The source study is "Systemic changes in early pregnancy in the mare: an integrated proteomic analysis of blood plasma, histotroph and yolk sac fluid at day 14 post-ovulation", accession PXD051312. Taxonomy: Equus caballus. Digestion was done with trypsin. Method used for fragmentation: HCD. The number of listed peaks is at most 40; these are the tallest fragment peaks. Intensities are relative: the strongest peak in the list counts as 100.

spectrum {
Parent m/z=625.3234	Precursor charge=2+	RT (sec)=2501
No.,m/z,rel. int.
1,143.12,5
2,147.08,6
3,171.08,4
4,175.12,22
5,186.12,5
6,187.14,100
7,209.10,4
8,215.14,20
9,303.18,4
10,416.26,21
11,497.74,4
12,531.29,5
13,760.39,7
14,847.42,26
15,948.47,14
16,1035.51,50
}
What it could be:
1) TLSTSTQDLGAR (very strong, 99%)
Chemical formula: C50H88N16O21
Theoretical neutral mass: 1248.6310 Da
Mass error: +1.0 ppm
Explained intensity: 91%
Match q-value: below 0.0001
Protein: Kinesin light chain (KLC3, A0A9L0TKR4)
Protein positions: 533-544
Order not fixed by the main ion series: T1-L2, T6-Q7, G10-A11
Assignments:
a2: 187.14
y10: 1035.51
y8: 847.42
y1: 175.12
y4: 416.26
b2: 215.14
y9: 948.47
y7: 760.39
y5: 531.29
y3: 303.18